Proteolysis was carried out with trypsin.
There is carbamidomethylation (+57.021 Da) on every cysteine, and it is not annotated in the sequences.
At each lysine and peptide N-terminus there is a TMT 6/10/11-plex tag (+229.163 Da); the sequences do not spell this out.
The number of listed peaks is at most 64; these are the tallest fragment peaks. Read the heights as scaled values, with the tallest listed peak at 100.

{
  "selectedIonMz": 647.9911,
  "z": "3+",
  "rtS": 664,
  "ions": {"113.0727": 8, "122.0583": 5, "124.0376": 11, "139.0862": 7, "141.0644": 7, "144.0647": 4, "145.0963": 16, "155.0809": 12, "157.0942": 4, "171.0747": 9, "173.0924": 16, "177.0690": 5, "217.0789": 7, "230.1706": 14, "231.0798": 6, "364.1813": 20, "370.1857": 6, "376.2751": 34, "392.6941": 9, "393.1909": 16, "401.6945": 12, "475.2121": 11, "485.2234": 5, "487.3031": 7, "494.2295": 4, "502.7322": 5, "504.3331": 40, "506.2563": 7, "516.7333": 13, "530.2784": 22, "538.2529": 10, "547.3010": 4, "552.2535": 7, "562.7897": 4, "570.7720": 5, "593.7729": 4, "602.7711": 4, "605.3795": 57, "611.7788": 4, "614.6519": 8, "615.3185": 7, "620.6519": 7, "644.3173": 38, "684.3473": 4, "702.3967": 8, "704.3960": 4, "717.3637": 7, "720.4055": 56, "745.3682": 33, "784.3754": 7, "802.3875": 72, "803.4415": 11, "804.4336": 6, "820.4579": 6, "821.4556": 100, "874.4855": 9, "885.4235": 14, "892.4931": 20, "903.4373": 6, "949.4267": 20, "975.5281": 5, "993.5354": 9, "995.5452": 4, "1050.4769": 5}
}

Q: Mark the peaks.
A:
145.0963: int TA-CO
155.0809: int TA-H2O
173.0924: int TA
230.1706: intact tag
376.2751: y(1)
487.3031: y(2)-NH3
504.3331: y(2)
530.2784: b(3)
605.3795: y(3)
644.3173: b(4)
702.3967: y(4)-H2O
720.4055: y(4)
745.3682: b(5)
784.3754: b(6)-H2O
802.3875: b(6)
803.4415: y(5)-H2O
804.4336: y(5)-NH3
821.4556: y(5)
874.4855: y(6)-H2O
885.4235: b(7)-CH4SO
892.4931: y(6)
949.4267: b(7)
975.5281: y(7)-H2O
993.5354: y(7)
1050.4769: b(8)

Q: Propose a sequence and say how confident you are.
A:
1) QGDNTGM(+15.99)TATDTQK - 99%

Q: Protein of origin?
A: Uricase (HaLaN_03488, A0A699YNZ5, Haematococcus lacustris), residues 48 to 61; it is shared, with other genes numbering 1.